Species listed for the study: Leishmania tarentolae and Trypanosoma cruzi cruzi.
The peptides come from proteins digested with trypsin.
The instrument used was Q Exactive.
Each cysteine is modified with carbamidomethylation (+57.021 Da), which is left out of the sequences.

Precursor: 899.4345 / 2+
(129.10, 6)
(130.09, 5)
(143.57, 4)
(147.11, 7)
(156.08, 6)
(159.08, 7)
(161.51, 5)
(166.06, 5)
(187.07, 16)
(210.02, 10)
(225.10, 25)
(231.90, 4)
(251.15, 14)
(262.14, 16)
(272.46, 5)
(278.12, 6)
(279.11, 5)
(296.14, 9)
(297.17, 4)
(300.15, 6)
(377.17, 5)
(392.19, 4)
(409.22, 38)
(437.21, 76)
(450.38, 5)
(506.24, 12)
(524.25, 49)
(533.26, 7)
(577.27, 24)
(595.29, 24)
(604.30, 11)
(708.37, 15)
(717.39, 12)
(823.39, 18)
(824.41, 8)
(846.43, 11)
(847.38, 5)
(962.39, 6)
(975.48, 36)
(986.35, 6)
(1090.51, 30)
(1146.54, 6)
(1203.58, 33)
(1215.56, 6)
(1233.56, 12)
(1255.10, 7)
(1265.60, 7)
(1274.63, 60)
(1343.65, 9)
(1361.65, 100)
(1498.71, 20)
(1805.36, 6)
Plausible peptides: {"DAIHSALDEELARDDK": 0.99}
Mods: none
Cleavages seen: 14 of 15
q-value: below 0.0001
From protein: Pyruvate dehydrogenase E1 component subunit beta (LtaPh_2518000, A0A640KP99)
Position in protein: 29-44
Taxon: Leishmania tarentolae
Observed mass: 1796.854 Da
Peaks accounted for: 129.10 y1-H2O, 130.09 y1-NH3, 147.11 y1, 159.08 a2, 187.07 b2, 225.10 internal-HS, 251.15 internal-IH, 262.14 y2, 278.12 internal-HSA-H2O, 296.14 internal-HSA, 300.15 b3, 377.17 y3, 409.22 a4, 437.21 b4, 506.24 b5-H2O, 524.25 b5, 533.26 y4, 577.27 b6-H2O, 595.29 b6, 604.30 y5, 708.37 b7, 717.39 y6, 823.39 b8, 846.43 y7, 975.48 y8, 1090.51 y9, 1203.58 y10, 1265.60 b12, 1274.63 y11, 1343.65 y12-H2O, 1361.65 y12, 1498.71 y13